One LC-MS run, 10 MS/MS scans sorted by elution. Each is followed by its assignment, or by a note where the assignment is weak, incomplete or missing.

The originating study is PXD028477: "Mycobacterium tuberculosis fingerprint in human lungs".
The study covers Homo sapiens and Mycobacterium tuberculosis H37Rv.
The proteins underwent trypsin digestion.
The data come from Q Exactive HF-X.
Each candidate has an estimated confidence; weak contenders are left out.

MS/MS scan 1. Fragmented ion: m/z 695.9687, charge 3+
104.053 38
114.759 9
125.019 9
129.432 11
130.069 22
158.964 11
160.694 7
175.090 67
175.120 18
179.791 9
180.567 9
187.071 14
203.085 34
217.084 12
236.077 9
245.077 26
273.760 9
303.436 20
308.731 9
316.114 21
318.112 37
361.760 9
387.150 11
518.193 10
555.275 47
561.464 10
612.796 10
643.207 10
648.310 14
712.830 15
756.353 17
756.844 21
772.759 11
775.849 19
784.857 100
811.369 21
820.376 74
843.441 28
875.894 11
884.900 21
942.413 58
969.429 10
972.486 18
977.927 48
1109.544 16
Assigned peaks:
| m/z | ion |
|---|---|
| 104.053 | M immonium |
| 175.090 | a2 |
| 175.120 | y1 |
| 187.071 | internal AD |
| 203.085 | b2 |
| 217.084 | internal SE |
| 245.077 | internal DE |
| 316.114 | internal ADE |
| 318.112 | b3 |
| 387.150 | internal ADEA |
| 518.193 | b5 |
| 555.275 | y9^2 |
| 612.796 | y10^2 |
| 648.310 | y11^2 |
| 712.830 | y12^2 |
| 756.353 | y13^2 |
| 775.849 | y14-18^2 |
| 784.857 | y14^2 |
| 811.369 | y15-18^2 |
| 820.376 | y15^2 |
| 843.441 | y7 |
| 875.894 | y16-18^2 |
| 884.900 | y16^2 |
| 942.413 | y17^2 |
| 972.486 | y8 |
| 977.927 | y18^2 |
| 1109.544 | y9 |
Candidate sequences: {"MADEAGSEADHEGTHSTK[Carbamidomethyl]R": "about even, 55%", "MADEAGSEADHEGTH[Carbamidomethyl]STKR": "less likely, 15%", "something else": "less likely, 30%"}
Same sequence; the site is what is uncertain.

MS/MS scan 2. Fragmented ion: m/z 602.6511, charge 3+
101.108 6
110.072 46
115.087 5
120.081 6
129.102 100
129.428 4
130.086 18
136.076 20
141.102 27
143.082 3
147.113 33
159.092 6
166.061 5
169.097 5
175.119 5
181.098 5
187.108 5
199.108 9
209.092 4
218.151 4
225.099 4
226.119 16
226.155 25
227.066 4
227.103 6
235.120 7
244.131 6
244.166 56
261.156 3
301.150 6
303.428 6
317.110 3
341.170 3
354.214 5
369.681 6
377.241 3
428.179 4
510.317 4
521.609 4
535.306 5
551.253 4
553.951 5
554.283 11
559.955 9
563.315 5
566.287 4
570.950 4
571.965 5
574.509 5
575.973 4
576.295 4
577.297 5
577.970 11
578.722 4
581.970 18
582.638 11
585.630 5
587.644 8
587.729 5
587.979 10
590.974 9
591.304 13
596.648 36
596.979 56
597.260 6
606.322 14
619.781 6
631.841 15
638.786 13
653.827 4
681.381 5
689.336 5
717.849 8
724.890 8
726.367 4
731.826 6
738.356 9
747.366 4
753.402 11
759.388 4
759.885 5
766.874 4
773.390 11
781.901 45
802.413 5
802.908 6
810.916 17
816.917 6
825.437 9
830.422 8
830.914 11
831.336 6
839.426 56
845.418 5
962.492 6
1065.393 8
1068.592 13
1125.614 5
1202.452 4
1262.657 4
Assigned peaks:
| m/z | ion |
|---|---|
| 101.108 | a1 |
| 110.072 | H immonium |
| 129.102 | y1-18 |
| 130.086 | y1-17 |
| 147.113 | y1 |
| 159.092 | W immonium |
| 169.097 | internal SV-18 |
| 187.108 | internal SV |
| 226.119 | b2-18 |
| 226.155 | y2-18 |
| 227.103 | b2-17 |
| 244.131 | b2 |
| 244.166 | y2 |
| 301.150 | internal NSV |
| 317.110 | internal DNS |
| 354.214 | internal PQK |
| 369.681 | b6^2 |
| 377.241 | y6^2 |
| 428.179 | b4-17 |
| 510.317 | internal RPQK |
| 521.609 | y12^3 |
| 559.955 | y13^3 |
| 596.648 | p-18^3 |
| 596.979 | p-17^3 |
| 631.841 | y9^2 |
| 653.827 | b10^2 |
| 681.381 | y10^2 |
| 717.849 | b11^2 |
| 724.890 | y11^2 |
| 738.356 | b6 |
| 773.390 | b12-17^2 |
| 781.901 | b12^2 |
| 830.422 | b13^2 |
| 830.914 | y13-17^2 |
| 839.426 | y13^2 |
| 1068.592 | y8 |
Candidate sequences: {"KDNSVH[Carbamidomethyl]WERPQKPK": "about even, 60%", "KDNSVHWERPQK[Carbamidomethyl]PK": "less likely, 5%", "something else": "less likely, 35%"}
Same sequence; the site is what is uncertain.

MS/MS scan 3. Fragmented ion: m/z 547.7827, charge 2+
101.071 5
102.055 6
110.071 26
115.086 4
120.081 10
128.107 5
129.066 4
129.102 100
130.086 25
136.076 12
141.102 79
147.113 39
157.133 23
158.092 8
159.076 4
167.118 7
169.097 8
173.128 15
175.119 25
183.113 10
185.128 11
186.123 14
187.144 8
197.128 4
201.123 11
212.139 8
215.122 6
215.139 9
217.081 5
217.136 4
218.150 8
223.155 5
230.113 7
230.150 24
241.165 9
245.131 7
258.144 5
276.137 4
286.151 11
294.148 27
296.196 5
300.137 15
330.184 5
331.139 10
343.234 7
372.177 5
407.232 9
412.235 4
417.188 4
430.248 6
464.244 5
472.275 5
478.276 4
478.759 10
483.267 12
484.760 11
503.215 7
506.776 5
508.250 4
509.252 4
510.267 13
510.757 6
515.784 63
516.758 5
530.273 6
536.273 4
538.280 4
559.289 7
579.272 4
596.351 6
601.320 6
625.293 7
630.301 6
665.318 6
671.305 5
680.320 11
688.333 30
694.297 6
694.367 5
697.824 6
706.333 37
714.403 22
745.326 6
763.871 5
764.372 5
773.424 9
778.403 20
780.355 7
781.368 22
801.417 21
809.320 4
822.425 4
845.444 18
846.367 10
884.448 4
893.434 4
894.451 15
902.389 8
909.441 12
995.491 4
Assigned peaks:
| m/z | ion |
|---|---|
| 102.055 | E immonium |
| 129.102 | y1-18 |
| 130.086 | y1-17 |
| 147.113 | y1 |
| 230.150 | y2-64 |
| 276.137 | y2-18 |
| 294.148 | y2 |
| 300.137 | b2-17 |
| 343.234 | y3-64 |
| 407.232 | y3 |
| 412.235 | b3-18 |
| 430.248 | b3 |
| 472.275 | y4-64 |
| 515.784 | p-64^2 |
| 536.273 | y4 |
| 559.289 | b4 |
| 601.320 | y5-64 |
| 665.318 | y5 |
| 671.305 | b5-17 |
| 688.333 | b5 |
| 714.403 | y6-64 |
| 773.424 | a6 |
| 778.403 | y6 |
| 801.417 | b6 |
| 845.444 | y7-64 |
| 884.448 | b7-64 |
| 909.441 | y7 |
Candidate sequences: {"K[Carbamidomethyl]MLEEIM[Oxidation]K": "more likely than not, 80%", "[Carbamidomethyl]-KMLEEIM[Oxidation]K": "less likely, 10%"}
Same sequence; the site is what is uncertain.

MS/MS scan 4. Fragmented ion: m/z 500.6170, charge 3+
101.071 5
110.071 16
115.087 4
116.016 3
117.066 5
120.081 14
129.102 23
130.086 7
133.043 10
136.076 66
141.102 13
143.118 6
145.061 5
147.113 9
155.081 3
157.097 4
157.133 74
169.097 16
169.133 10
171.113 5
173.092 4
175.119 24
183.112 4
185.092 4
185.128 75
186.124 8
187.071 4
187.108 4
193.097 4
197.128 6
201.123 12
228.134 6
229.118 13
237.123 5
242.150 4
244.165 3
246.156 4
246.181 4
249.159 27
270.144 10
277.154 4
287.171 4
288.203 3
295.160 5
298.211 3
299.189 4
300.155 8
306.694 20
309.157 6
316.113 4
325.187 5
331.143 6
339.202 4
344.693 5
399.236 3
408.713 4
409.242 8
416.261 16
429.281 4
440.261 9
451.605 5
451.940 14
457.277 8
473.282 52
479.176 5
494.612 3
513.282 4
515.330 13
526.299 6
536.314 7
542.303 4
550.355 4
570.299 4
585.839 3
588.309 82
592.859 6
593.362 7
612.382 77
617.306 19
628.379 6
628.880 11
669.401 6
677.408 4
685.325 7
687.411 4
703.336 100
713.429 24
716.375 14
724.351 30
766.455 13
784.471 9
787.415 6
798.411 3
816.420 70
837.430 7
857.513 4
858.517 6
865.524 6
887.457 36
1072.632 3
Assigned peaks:
| m/z | ion |
|---|---|
| 101.071 | Q immonium |
| 133.043 | C(cam) immonium |
| 175.119 | y1 |
| 270.144 | b2-17 |
| 287.171 | b2 |
| 288.203 | y2 |
| 300.155 | b5-18^2 |
| 306.694 | y5^2 |
| 309.157 | b5^2 |
| 325.187 | internal PVQ |
| 331.143 | internal GLC[Carbamidomethyl] |
| 399.236 | y3-17 |
| 416.261 | y3 |
| 429.281 | a4 |
| 457.277 | b4 |
| 494.612 | p-18^3 |
| 513.282 | y9-18^2 |
| 515.330 | y4 |
| 612.382 | y5 |
| 617.306 | b5 |
| 713.429 | y6 |
| 716.375 | b6 |
| 766.455 | y7-18 |
| 784.471 | y7 |
| 787.415 | b7 |
| 865.524 | y8-18 |
Candidate sequences: {"TK[Carbamidomethyl]GLC[Carbamidomethyl]VATPVQLR": "more likely than not, 70%", "something else": "less likely, 30%"}

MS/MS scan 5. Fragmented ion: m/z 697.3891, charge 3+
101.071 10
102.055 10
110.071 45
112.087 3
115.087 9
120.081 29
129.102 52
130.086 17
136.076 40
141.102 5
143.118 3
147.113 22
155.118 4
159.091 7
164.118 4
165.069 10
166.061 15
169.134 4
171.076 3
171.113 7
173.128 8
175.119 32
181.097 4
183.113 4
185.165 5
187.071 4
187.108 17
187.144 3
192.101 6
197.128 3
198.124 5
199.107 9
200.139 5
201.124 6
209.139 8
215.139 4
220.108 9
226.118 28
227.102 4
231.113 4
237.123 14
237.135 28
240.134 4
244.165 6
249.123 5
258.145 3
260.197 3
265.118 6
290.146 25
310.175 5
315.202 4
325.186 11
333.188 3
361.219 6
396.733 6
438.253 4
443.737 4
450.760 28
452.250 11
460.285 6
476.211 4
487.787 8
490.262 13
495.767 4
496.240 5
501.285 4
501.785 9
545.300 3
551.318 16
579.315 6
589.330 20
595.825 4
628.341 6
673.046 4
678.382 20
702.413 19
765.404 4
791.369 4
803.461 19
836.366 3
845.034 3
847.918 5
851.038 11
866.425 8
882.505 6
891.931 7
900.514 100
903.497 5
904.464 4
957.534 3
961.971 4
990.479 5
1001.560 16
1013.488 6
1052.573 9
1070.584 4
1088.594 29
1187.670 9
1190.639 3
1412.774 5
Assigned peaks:
| m/z | ion |
|---|---|
| 101.071 | Q immonium |
| 102.055 | E immonium |
| 112.087 | R-17 immonium |
| 136.076 | Y immonium |
| 169.134 | internal VP-28 |
| 171.113 | internal TP-28 |
| 175.119 | y1 |
| 181.097 | internal TP-18 |
| 187.108 | internal VS |
| 187.144 | internal TL-28 |
| 197.128 | internal VP |
| 198.124 | internal PQ-28 |
| 199.107 | internal TP |
| 215.139 | internal TL |
| 226.118 | internal PQ |
| 237.123 | a2 |
| 265.118 | b2 |
| 315.202 | internal K[Carboxymethyl]K |
| 325.186 | internal VPQ |
| 361.219 | y3 |
| 443.737 | b7-17^2 |
| 450.760 | y8^2 |
| 452.250 | b7^2 |
| 490.262 | y4 |
| 501.285 | y9^2 |
| 501.785 | b8^2 |
| 545.300 | b9^2 |
| 551.318 | a4 |
| 579.315 | b4 |
| 589.330 | y5 |
| 595.825 | b10^2 |
| 678.382 | b5 |
| 702.413 | y6 |
| 803.461 | y7 |
| 882.505 | y8-18 |
| 900.514 | y8 |
| 903.497 | b7 |
| 1001.560 | y9 |
| 1070.584 | y10-18 |
| 1088.594 | y10 |
| 1187.670 | y11 |
| 1190.639 | b10 |
| 1412.774 | y13 |
Candidate sequences: {"YTK[Carboxymethyl]KVPQVSTPTLVEVSR": "about even, 40%", "YTKK[Carboxymethyl]VPQVSTPTLVEVSR": "less likely, 35%", "something else": "less likely, 25%"}
Same sequence; the site is what is uncertain.

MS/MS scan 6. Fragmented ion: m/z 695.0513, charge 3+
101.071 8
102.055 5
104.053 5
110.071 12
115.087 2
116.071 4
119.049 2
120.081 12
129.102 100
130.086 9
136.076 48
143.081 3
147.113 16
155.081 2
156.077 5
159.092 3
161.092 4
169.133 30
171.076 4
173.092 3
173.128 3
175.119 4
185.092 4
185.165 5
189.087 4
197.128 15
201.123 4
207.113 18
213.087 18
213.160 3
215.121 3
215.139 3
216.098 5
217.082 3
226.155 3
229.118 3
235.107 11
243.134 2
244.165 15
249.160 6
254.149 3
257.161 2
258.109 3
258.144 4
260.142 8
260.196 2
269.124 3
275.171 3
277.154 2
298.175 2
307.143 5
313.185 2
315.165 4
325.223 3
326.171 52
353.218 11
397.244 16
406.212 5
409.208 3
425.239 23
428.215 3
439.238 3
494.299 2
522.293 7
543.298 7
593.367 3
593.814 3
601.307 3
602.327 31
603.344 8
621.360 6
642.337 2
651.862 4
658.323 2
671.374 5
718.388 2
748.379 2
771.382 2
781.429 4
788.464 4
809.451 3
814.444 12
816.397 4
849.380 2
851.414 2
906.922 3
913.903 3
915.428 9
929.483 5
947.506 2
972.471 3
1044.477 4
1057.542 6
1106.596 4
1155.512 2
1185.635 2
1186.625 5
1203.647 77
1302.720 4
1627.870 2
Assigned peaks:
| m/z | ion |
|---|---|
| 101.071 | Q immonium |
| 104.053 | M immonium |
| 120.081 | F immonium |
| 129.102 | y1-18 |
| 130.086 | y1-17 |
| 147.113 | y1 |
| 254.149 | internal VPG |
| 257.161 | y2-18 |
| 258.144 | y2-17 |
| 260.142 | b2 |
| 269.124 | internal PGN |
| 275.171 | y2 |
| 325.223 | internal KPV |
| 326.171 | internal PDL |
| 409.208 | internal PVPD |
| 425.239 | internal VPDL |
| 439.238 | b4-17 |
| 522.293 | internal PVPDL |
| 593.814 | y10-17^2 |
| 601.307 | internal PGNFK[Carbamidomethyl] |
| 602.327 | y10^2 |
| 603.344 | y5 |
| 621.360 | internal PVPDLV |
| 651.862 | y11^2 |
| 781.429 | b7 |
| 788.464 | y6 |
| 814.444 | y14^2 |
| 1106.596 | y9 |
| 1185.635 | y10-18 |
| 1186.625 | y10-17 |
| 1203.647 | y10 |
| 1302.720 | y11 |
| 1627.870 | y14 |
Candidate sequences: {"MKPVPDLVPGNFK[Carbamidomethyl]SQLQK": "highly likely, 90%"}

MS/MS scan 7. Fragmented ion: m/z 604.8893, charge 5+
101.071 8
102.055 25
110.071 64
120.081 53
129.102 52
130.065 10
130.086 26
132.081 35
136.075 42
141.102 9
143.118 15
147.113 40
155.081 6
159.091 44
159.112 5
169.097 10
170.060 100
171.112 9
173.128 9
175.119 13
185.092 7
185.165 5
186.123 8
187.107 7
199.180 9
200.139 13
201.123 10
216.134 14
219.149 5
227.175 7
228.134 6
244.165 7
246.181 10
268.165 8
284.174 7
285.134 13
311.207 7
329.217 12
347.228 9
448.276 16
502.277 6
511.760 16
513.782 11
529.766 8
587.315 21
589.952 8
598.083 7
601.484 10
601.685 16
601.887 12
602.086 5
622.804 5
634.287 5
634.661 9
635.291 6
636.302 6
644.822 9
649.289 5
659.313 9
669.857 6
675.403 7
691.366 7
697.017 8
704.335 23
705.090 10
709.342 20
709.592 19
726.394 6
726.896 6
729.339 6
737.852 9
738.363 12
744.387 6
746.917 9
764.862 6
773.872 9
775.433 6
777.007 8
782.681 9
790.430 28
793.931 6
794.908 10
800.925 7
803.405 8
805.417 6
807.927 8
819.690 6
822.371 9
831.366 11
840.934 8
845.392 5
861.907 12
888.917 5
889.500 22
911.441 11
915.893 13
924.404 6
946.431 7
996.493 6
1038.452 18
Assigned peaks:
| m/z | ion |
|---|---|
| 101.071 | Q immonium |
| 102.055 | E immonium |
| 110.071 | H immonium |
| 120.081 | F immonium |
| 129.102 | y1-18 |
| 130.086 | y1-17 |
| 147.113 | y1 |
| 159.091 | W immonium |
| 246.181 | y2 |
| 329.217 | y3-18 |
| 347.228 | y3 |
| 448.276 | y4 |
| 513.782 | y9^2 |
| 587.315 | y10^2 |
| 601.484 | p-17^5 |
| 601.685 | p-17^5 13C |
| 601.887 | p-17^5 13C2 |
| 602.086 | p-17^5 13C3 |
| 622.804 | b9^2 |
| 675.403 | y6 |
| 729.339 | b11-17^2 |
| 737.852 | b11^2 |
| 764.862 | y13-18^2 |
| 773.872 | y13^2 |
| 782.681 | b18^3 |
| 790.430 | y7 |
| 845.392 | b6 |
| 888.917 | y15^2 |
| 889.500 | y8 |
| 915.893 | b14-17^2 |
| 924.404 | b14^2 |
| 946.431 | y16^2 |
Candidate sequences: {"WERPFEVK[Carbamidomethyl]DTEEEDFHVDQVTTVK": "more likely than not, 70%", "something else": "less likely, 30%"}

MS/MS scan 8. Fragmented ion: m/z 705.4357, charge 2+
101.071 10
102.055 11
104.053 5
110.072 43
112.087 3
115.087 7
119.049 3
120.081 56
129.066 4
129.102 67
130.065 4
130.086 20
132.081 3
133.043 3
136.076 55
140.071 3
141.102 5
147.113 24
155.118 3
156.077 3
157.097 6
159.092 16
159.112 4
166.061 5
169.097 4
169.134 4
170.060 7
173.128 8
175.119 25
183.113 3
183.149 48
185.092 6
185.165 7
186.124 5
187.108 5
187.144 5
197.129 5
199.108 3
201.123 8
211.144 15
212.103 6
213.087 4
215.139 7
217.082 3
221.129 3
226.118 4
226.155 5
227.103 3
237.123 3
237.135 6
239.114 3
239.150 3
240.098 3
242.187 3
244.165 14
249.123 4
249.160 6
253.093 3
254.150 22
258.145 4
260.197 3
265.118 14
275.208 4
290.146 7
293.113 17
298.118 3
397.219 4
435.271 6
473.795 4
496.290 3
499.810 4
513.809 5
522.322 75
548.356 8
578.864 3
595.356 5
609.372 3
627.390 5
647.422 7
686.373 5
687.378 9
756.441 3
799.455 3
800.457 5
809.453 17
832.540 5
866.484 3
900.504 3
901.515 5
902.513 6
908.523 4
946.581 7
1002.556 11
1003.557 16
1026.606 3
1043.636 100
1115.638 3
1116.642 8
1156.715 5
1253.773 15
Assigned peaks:
| m/z | ion |
|---|---|
| 112.087 | R-17 immonium |
| 120.081 | F immonium |
| 129.102 | a2 |
| 157.097 | b2 |
| 169.134 | internal VP-28 |
| 175.119 | y1 |
| 183.149 | internal PI-28 |
| 197.129 | internal VP |
| 211.144 | internal PI |
| 212.103 | internal PN |
| 226.155 | a3 |
| 254.150 | b3 |
| 397.219 | internal PNK[Carbamidomethyl] |
| 435.271 | y3 |
| 473.795 | y7^2 |
| 496.290 | internal PNK[Carbamidomethyl]V |
| 513.809 | y8-17^2 |
| 522.322 | y8^2 |
| 548.356 | y4 |
| 578.864 | y9^2 |
| 609.372 | b11-18^2 |
| 627.390 | y10^2 |
| 647.422 | y5 |
| 756.441 | internal PNK[Carbamidomethyl]VIF |
| 832.540 | y6 |
| 946.581 | y7 |
| 1026.606 | y8-17 |
| 1043.636 | y8 |
| 1156.715 | y9 |
| 1253.773 | y10 |
Candidate sequences: {"GVPIPNK[Carbamidomethyl]VIFIR": "highly likely, 90%"}

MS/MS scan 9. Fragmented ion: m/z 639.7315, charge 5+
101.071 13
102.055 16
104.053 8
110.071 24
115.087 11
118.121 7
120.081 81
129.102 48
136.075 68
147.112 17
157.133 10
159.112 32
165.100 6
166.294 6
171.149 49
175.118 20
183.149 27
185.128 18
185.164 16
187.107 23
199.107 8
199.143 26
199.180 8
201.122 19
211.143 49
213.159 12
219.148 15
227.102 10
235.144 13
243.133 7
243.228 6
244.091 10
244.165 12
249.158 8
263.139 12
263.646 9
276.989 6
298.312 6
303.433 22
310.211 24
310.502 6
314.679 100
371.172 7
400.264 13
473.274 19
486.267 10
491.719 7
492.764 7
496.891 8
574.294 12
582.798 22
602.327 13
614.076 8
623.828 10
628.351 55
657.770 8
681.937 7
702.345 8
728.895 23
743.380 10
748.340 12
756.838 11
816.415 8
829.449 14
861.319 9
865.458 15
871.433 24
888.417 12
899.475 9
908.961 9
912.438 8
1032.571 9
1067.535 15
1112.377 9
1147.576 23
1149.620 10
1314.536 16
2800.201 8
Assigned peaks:
| m/z | ion |
|---|---|
| 101.071 | Q immonium |
| 102.055 | E immonium |
| 104.053 | M immonium |
| 110.071 | H immonium |
| 120.081 | F immonium |
| 136.075 | Y immonium |
| 159.112 | internal VS-28 |
| 171.149 | a2 |
| 175.118 | y1 |
| 183.149 | internal PL-28 |
| 185.164 | internal LV-28 |
| 187.107 | internal VS |
| 199.143 | b2 |
| 211.143 | internal PL |
| 213.159 | internal LV |
| 235.144 | internal VY-28 |
| 243.133 | internal EL |
| 244.091 | internal EN |
| 263.139 | internal VY |
| 310.211 | internal PLV |
| 314.679 | y5^2 |
| 473.274 | internal PLVY |
| 486.267 | y12^3 |
| 492.764 | y8^2 |
| 574.294 | y9^2 |
| 623.828 | y10^2 |
| 628.351 | y5 |
| 728.895 | y12^2 |
| 743.380 | y6 |
| 756.838 | b13^2 |
| 871.433 | y7 |
| 1147.576 | y9 |
Candidate sequences: {"VVSMDENFHPLNELIPLVYIQDPK[Carbamidomethyl]GNR": "less likely, 35%", "something else": "more likely than not, 65%"}

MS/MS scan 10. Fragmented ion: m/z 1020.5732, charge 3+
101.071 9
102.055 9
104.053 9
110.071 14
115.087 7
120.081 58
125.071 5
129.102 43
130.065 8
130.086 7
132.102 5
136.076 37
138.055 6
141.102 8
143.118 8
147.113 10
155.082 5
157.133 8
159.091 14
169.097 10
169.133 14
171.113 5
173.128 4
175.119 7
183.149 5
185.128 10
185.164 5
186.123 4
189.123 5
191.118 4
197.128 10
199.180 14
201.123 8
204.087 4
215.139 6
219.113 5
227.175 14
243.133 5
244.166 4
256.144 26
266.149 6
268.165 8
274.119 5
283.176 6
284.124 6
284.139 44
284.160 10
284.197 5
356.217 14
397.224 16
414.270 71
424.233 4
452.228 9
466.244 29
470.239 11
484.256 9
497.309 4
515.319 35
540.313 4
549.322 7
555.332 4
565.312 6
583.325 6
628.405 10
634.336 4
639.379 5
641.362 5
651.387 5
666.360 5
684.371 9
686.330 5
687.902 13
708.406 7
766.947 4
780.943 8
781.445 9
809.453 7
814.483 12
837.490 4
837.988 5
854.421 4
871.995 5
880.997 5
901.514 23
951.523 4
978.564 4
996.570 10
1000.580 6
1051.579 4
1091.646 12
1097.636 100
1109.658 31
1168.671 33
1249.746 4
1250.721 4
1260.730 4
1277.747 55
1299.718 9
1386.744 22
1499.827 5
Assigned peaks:
| m/z | ion |
|---|---|
| 102.055 | E immonium |
| 104.053 | M immonium |
| 129.102 | y1-18 |
| 130.086 | y1-17 |
| 141.102 | internal PA-28 |
| 143.118 | internal GL-28 |
| 147.113 | y1 |
| 155.082 | internal GP |
| 159.091 | W immonium |
| 169.097 | internal PA |
| 169.133 | internal PV-28 |
| 171.113 | internal GL |
| 173.128 | internal SL-28 |
| 197.128 | internal PV |
| 199.180 | a2 |
| 201.123 | internal SL |
| 215.139 | internal LT |
| 227.175 | b2 |
| 243.133 | internal LE |
| 256.144 | internal PW-28 |
| 266.149 | internal PAP |
| 268.165 | internal APV |
| 274.119 | internal SW |
| 283.176 | internal PK[Carbamidomethyl] |
| 284.139 | internal PW |
| 284.160 | internal PVS |
| 356.217 | b3 |
| 397.224 | internal PWL |
| 414.270 | y4 |
| 452.228 | internal PAPW |
| 470.239 | internal PVSW |
| 484.256 | internal PWLS |
| 497.309 | y5-18 |
| 515.319 | y5 |
| 540.313 | y10-18^2 |
| 549.322 | y10^2 |
| 555.332 | b10^2 |
| 565.312 | internal PAPWL |
| 583.325 | internal PVSWI |
| 628.405 | y6 |
| 639.379 | b12^2 |
| 641.362 | y12-18^2 |
| 651.387 | internal PK[Carbamidomethyl]SLPA |
| 684.371 | internal PVSWIT |
| 686.330 | internal PWLSMA |
| 687.902 | b13^2 |
| 780.943 | b14^2 |
| 781.445 | b14^2 13C |
| 814.483 | y7 |
| 837.490 | b15^2 |
| 837.988 | b15^2 13C |
| 871.995 | b16-18^2 |
| 880.997 | b16^2 |
| 901.514 | y8 |
| 978.564 | b9-18 |
| 996.570 | b9 |
| 1000.580 | y9 |
| 1091.646 | b10-18 |
| 1097.636 | y10 |
| 1109.658 | b10 |
| 1168.671 | y11 |
| 1249.746 | a12 |
| 1260.730 | b12-17 |
| 1277.747 | b12 |
| 1299.718 | y12 |
| 1386.744 | y13 |
| 1499.827 | y14 |
Candidate sequences: {"LLELTGPK[Carbamidomethyl]SLPAPWLSMAPVSWITPGLK": "about even, 60%", "something else": "about even, 40%"}